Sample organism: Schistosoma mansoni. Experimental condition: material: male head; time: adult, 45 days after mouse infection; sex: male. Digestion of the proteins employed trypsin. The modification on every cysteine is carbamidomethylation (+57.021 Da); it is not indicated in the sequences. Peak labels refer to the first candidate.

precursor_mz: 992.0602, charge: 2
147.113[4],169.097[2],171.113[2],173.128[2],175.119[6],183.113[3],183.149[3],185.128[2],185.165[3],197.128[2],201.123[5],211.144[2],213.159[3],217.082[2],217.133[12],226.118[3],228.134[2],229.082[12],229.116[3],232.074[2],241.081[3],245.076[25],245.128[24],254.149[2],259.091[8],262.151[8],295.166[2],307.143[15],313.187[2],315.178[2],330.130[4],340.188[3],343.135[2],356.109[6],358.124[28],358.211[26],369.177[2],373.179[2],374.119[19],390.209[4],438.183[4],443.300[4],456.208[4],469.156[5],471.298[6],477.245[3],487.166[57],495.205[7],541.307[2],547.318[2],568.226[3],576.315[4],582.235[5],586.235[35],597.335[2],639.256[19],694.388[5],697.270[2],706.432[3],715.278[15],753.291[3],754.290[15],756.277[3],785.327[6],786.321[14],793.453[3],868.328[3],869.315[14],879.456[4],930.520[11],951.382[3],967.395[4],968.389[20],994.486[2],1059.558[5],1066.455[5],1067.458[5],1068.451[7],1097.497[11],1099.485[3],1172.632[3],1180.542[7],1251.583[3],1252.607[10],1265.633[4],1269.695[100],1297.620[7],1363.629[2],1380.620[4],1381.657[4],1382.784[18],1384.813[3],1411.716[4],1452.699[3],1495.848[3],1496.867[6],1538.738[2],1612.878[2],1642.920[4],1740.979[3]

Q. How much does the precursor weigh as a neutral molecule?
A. 1982.106 Da. Working: subtract the proton mass 1.00728 from the m/z, then multiply by 2.

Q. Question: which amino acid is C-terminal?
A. The residue is arginine (R).

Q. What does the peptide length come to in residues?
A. It has 17 residues.

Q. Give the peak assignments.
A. 1269.70: y11, 358.21: PFL internal, 1382.78: y12, 930.52: y8, 175.12: y1, 471.30: PFLL internal, 1059.56: y9, 694.39: y6, 576.32: PIEHV internal, 1642.92: y14, 226.12: b2-H2O, 1495.85: y13, 1172.63: y10, 477.25: PIEH internal, 340.19: PIE internal, 793.45: y7, 547.32: y5, 315.18: y3-H2O, 313.19: a3

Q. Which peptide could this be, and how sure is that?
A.
#1 DKPFLLPIEHVFTITGR - 0.99

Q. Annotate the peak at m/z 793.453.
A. The annotation at m/z 793.453 is y7, which stands for the last 7 residues (VFTITGR), charge 1+.

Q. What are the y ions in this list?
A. y1, y5, y6, y7, y8, y9, y10, y11, y12, y13 and y14.

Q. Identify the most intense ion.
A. The peak at m/z 1269.695 is the ion y11, which here means the last 11 residues (PIEHVFTITGR), charge 1+.

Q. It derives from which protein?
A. Elongation factor Tu (G4V780), residues 243 to 259.